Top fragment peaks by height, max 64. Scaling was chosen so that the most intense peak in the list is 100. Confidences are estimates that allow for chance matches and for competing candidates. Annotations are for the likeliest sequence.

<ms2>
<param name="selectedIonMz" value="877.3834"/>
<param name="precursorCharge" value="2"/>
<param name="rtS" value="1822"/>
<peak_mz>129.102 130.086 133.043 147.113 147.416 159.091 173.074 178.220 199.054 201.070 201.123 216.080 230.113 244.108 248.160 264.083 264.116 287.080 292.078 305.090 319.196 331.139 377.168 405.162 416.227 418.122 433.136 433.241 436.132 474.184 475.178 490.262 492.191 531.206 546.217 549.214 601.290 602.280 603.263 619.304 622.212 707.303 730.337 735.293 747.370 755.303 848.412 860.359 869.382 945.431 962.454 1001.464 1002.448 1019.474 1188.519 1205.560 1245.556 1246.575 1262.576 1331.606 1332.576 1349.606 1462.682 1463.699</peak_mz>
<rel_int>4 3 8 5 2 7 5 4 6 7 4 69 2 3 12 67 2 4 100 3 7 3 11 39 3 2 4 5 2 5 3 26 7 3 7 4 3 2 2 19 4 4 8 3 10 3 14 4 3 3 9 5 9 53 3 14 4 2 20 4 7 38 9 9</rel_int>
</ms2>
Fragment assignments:
y1-H2O: 129.10
y1-NH3: 130.09
a1: 133.04
y1: 147.11
imm W: 159.09
internal IS: 201.12
internal TQ: 230.11
internal GW: 244.11
y2: 248.16
a2: 264.08
b2: 292.08
y3: 319.20
internal SGW: 331.14
a3: 377.17
b3: 405.16
y4: 433.24
b4-H2O: 474.18
y5: 490.26
b4: 492.19
b5-H2O: 531.21
b5: 549.21
y6-H2O: 601.29
y6-NH3: 602.28
y6: 619.30
a6: 707.30
y7-NH3: 730.34
b6: 735.29
y7: 747.37
y8: 848.41
y9-NH3: 945.43
y9: 962.45
y10-H2O: 1001.46
y10-NH3: 1002.45
y10: 1019.47
y11-NH3: 1188.52
y11: 1205.56
y12-NH3: 1245.56
y12-NH3 iso1: 1246.58
y12: 1262.58
y13-H2O: 1331.61
y13-NH3: 1332.58
y13: 1349.61
y14: 1462.68
y14 iso1: 1463.70
Sequence: C[Carbamidomethyl]MISGWGNTQEGNATK (near certain, 99%)
PTMs: carbamidomethylation on C1
Precursor error: -2.1 ppm
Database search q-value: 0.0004
Order not shown by the fragments: C1-M2

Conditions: Experimental condition: run type: standard; material: synthetic tryptic peptide pool. Fragment spectra were generated by HCD and measured on Orbitrap Fusion ETD. Source: synthetic peptides.